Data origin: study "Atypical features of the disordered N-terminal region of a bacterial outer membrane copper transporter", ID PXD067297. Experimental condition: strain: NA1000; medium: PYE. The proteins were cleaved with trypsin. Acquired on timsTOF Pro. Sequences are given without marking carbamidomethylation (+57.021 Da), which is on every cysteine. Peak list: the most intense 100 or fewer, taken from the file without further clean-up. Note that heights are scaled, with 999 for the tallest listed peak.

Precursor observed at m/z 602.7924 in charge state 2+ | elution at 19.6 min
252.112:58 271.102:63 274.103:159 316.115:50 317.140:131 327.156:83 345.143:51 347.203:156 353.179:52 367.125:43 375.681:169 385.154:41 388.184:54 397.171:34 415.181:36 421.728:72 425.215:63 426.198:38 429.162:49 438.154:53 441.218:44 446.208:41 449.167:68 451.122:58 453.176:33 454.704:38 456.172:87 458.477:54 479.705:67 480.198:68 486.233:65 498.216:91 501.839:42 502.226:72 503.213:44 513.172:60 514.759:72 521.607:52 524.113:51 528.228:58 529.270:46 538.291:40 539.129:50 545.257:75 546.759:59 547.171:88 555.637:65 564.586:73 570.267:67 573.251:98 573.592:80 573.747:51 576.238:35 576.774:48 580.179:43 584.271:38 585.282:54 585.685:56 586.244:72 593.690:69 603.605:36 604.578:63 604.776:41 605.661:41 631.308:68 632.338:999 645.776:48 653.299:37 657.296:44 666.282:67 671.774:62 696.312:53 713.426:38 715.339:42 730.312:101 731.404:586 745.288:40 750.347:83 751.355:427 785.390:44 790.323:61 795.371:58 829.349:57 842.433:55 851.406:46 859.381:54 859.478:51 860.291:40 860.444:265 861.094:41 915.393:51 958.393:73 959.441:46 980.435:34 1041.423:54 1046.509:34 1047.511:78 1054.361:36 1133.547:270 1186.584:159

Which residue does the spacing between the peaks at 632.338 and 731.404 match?
A difference of 99.066 is observed; it matches valine (V), residue mass 99.068.

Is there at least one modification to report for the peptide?
No, none to report.

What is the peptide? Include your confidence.
ASGEEVGDITAR
Certainty: 0.99

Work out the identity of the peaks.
[(274.103, "int SGE"), (316.115, "int GEE"), (345.143, "b4"), (347.203, "y3"), (415.181, "int GEEV"), (421.728, "y8-H2O^2"), (456.172, "b5-H2O"), (514.759, "y10-H2O^2"), (545.257, "a6"), (573.251, "b6"), (632.338, "y6"), (731.404, "y7"), (745.288, "b8"), (842.433, "y8-H2O"), (860.444, "y8"), (959.441, "b10"), (1046.509, "y10"), (1133.547, "y11")]

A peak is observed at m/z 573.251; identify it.
The signal at m/z 573.251 corresponds to b6, namely the first 6 residues (ASGEEV), charge 1+.

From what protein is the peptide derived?
3-phosphoshikimate 1-carboxyvinyltransferase (aroA, B8H6A8), residues 293 to 304.

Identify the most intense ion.
Identity of m/z 632.338: y6 - the last 6 residues (GDITAR), charge 1+.

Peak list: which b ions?
b4, b6, b8 and b10.